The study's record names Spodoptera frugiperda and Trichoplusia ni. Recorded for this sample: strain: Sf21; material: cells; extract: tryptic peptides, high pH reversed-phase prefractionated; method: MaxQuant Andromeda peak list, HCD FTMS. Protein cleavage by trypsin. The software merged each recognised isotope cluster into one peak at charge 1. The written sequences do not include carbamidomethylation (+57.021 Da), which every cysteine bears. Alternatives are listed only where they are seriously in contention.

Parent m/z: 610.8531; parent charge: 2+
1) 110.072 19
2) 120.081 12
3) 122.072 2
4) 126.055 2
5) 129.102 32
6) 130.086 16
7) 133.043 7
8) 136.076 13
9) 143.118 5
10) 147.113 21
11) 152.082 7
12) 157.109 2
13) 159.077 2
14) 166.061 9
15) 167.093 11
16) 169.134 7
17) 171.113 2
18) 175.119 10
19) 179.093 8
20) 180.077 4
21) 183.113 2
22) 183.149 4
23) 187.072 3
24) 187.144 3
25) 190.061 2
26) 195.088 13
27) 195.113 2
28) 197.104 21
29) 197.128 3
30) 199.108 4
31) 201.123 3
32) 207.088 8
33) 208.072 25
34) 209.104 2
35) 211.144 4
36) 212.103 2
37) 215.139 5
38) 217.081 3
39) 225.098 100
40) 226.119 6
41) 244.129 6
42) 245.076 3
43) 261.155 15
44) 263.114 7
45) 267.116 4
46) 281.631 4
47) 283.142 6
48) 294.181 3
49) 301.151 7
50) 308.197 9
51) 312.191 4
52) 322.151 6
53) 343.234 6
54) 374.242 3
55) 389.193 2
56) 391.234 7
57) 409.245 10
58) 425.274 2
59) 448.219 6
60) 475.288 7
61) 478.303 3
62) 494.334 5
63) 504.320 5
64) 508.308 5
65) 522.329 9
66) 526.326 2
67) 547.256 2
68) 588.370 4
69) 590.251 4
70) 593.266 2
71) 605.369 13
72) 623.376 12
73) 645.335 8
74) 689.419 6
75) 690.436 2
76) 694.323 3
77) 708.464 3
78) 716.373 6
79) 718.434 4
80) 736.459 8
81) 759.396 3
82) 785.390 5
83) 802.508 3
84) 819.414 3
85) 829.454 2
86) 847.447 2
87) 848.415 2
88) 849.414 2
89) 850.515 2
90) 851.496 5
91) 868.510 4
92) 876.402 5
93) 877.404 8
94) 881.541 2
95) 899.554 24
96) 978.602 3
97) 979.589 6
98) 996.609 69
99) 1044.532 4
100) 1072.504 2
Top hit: SHPPLTITINK 0.99
Modifications: none
Chemical formula: C55H93N15O16
Calculated mass: 1219.6925 Da
Error: -0.7 ppm
Share of listed intensity explained: 56%
Bonds covered: 9 of 10
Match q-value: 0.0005
Marked peaks:
y1 +K: 147.113
y2 +N: 261.155
y3 +I: 374.242
y4 +T: 475.288
y5 +I: 588.370
y6 +T: 689.419
y7 +L: 802.508
y8 +P: 899.554
y9 +P: 996.609
b2 +SH: 225.098
b3 +P: 322.151
y1-H2O: 129.102
y1-NH3: 130.086
y2-NH3: 244.129
y8-H2O: 881.541
y9-H2O: 978.602
y9-NH3: 979.589
b2-H2O: 207.088
b8-H2O: 829.454
a2: 197.104
internal-PL-CO: 183.149
internal-LT-CO: 187.144
internal-PP: 195.113
internal-LT-H2O: 197.128
internal-PL: 211.144
internal-LT: 215.139
internal-PLT-H2O: 294.181
internal-PPL: 308.197
internal-PLT: 312.191
internal-PPLT: 409.245
internal-PLTI: 425.274
internal-PPLTI: 522.329
internal-PLTIT: 526.326
internal-PPLTIT: 623.376
Imm-H: 110.072